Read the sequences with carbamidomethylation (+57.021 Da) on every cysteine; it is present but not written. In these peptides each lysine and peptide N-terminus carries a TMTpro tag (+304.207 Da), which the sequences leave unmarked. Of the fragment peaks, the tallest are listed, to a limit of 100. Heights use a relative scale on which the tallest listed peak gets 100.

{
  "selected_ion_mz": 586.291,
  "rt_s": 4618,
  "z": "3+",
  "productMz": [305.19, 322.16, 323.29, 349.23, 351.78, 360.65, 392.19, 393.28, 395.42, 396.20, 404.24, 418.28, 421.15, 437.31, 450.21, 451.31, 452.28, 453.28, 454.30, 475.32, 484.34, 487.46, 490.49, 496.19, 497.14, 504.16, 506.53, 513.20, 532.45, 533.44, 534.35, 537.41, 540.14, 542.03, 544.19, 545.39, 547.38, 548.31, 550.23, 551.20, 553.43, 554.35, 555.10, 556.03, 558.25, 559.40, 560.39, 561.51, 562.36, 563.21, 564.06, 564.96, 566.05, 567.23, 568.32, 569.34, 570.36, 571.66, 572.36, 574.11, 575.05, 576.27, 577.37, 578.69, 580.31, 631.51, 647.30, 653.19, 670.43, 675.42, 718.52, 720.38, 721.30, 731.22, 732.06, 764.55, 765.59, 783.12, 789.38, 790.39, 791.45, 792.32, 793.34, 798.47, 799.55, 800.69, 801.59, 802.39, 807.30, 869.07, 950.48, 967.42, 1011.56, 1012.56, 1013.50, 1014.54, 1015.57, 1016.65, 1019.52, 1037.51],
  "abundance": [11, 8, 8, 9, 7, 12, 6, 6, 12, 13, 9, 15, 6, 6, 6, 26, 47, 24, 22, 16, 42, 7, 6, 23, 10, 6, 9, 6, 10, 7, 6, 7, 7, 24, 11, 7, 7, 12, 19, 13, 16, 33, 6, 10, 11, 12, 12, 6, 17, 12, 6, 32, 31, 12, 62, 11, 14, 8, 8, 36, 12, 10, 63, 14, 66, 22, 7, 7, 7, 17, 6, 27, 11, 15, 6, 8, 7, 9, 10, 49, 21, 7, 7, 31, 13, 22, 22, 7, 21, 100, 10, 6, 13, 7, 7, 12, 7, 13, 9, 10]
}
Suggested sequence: LGSLDCSHSFSSR
Estimated probability: 99%
Formula: C67[13C]7H118N20[15N]2O25S; Theoretical neutral mass: 1755.8535 Da; Intensity explained: 26%; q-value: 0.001; Taxon: Homo sapiens
Fragment assignments:
y(3) 349.23
y(6)++ 360.65
y(7)++ 404.24
b(1) 418.28
b(2) 475.32
y(8)++ 484.34
y(4) 496.19
b(3) 562.36
p-H2O+++ 580.31
b(9)++ 631.51
y(12)++ 670.43
b(4) 675.42
y(6) 720.38
y(6) isotope 721.30
b(5) 790.39
b(5) isotope 791.45
y(7) 807.30
b(6) 950.48
y(8) 967.42
b(7) 1037.51

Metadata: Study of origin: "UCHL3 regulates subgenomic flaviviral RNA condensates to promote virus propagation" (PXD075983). Origin (species): Homo sapiens. Biotin-labelled proteins captured on streptavidin magnetic beads, eluted by boiling, digested, TMT labelled, peptides fractionated; LC-MS/MS on Q Exactive Orbitrap. Proteins were subjected to digestion with trypsin. The measurements used Q Exactive HF as the mass spectrometer and CID for fragmentation. Fragments were measured at unit resolution, so match them within 0.5 m/z.